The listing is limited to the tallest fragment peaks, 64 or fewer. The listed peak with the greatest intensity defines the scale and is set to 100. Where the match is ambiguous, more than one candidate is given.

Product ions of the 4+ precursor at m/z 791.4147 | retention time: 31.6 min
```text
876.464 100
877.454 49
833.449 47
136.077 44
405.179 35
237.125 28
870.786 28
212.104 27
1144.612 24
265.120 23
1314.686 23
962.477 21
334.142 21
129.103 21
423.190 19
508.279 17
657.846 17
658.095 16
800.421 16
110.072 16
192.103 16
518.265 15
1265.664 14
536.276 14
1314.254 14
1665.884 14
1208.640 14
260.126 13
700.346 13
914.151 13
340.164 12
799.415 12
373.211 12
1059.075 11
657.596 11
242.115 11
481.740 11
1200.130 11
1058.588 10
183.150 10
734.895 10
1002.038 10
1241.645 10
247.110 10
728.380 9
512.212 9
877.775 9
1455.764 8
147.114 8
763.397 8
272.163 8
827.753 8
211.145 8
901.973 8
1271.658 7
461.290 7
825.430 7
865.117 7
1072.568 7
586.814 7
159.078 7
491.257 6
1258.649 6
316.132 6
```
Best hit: YTSALPNQGDLSLHPIGTGPFMFKEWKK (90%)
Molecular formula: C147H220N36O40S; Error: +9.1 ppm; Share of listed intensity explained: 67%; Cleavages seen: 13 of 27; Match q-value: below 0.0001; Protein match: Heme-binding protein A (DEACI_2838, A0A8S0Y3K4); Residues whose order the peaks leave open: Y1-T2, S3-A4, G9-D10, S12-L13, P15-I16, G17-E25, W26-K27
Annotated peaks:
- imm. H, 110.07
- y1-H2O, 129.10
- imm. Y, 136.08
- y1, 147.11
- int SA, 159.08
- int LP-CO, 183.15
- int LP, 211.15
- int PN, 212.10
- a2, 237.13
- int TSA-H2O, 242.12
- b2-H2O, 247.11
- int TSA, 260.13
- b2, 265.12
- int SAL, 272.16
- int EW, 316.13
- b3-H2O, 334.14
- int PNQ, 340.16
- int TSAL, 373.21
- b4-H2O, 405.18
- b4, 423.19
- y3, 461.29
- a5, 508.28
- int PNQGD, 512.21
- b5-H2O, 518.27
- b5, 536.28
- y12²⁺, 728.38
- y20³⁺, 763.40
- y14²⁺, 833.45
- y23³⁺, 876.46
- y15²⁺, 901.97
- y24³⁺, 914.15
- y17²⁺, 1002.04
- y18²⁺, 1058.59
- y20²⁺, 1144.61
- y21-NH3²⁺, 1200.13
- y21²⁺, 1208.64
- y22²⁺, 1265.66
- y12, 1455.76
- y14, 1665.88

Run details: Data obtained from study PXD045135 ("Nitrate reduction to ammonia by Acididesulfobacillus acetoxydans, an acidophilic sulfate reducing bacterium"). The sample was sourced from Acididesulfobacillus acetoxydans. enzyme=trypsin. Tandem mass spectra were obtained on Orbitrap Exploris 480 by means of HCD fragmentation.